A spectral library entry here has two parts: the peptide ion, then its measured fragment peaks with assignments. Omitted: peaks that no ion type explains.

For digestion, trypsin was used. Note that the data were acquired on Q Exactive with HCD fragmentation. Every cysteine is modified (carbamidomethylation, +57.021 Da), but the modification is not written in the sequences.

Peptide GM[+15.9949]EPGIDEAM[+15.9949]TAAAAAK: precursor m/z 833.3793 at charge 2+
pico 129.102 intens. 13 (y1-H2O)
pico 147.113 intens. 5 (y1)
pico 155.081 intens. 4 (int(PG))
pico 205.064 intens. 23 (b2)
pico 218.150 intens. 9 (y2)
pico 270.108 intens. 11 (b3-CH4SO)
pico 289.187 intens. 8 (y3)
pico 334.106 intens. 14 (b3)
pico 360.224 intens. 8 (y4)
pico 383.193 intens. 8 (int(PGID))
pico 431.260 intens. 6 (y5)
pico 502.296 intens. 4 (y6)
pico 573.271 intens. 5 (a6)
pico 601.265 intens. 12 (b6)
pico 603.345 intens. 5 (y7)
pico 634.826 intens. 14 (y14-CH4SO++)
pico 666.826 intens. 100 (y14++)
pico 731.346 intens. 5 (y15++)
pico 750.382 intens. 6 (y8)
pico 821.418 intens. 10 (y9)
pico 950.462 intens. 11 (y10)
pico 1001.489 intens. 8 (y11-CH4SO)
pico 1065.486 intens. 31 (y11)
pico 1235.594 intens. 8 (y13)
pico 1268.643 intens. 7 (y14-CH4SO)
pico 1332.644 intens. 26 (y14)
Estimated confidence: 0.99

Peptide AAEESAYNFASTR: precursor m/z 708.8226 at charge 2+
pico 102.055 intens. 23 (E immonium)
pico 115.087 intens. 41 (a2)
pico 136.076 intens. 22 (Y immonium)
pico 143.081 intens. 91 (b2)
pico 175.119 intens. 17 (y1)
pico 201.087 intens. 23 (int(AE))
pico 241.081 intens. 13 (int(EE-H2O))
pico 259.092 intens. 28 (int(EE))
pico 272.124 intens. 39 (b3)
pico 330.130 intens. 12 (int(AEE))
pico 363.198 intens. 30 (y3)
pico 401.167 intens. 12 (b4)
pico 434.235 intens. 35 (y4)
pico 581.304 intens. 31 (y5)
pico 695.347 intens. 69 (y6)
pico 858.409 intens. 97 (y7)
pico 929.446 intens. 60 (y8)
pico 1016.479 intens. 100 (y9)
pico 1145.521 intens. 48 (y10)
pico 1274.566 intens. 13 (y11)
Estimated confidence: 0.99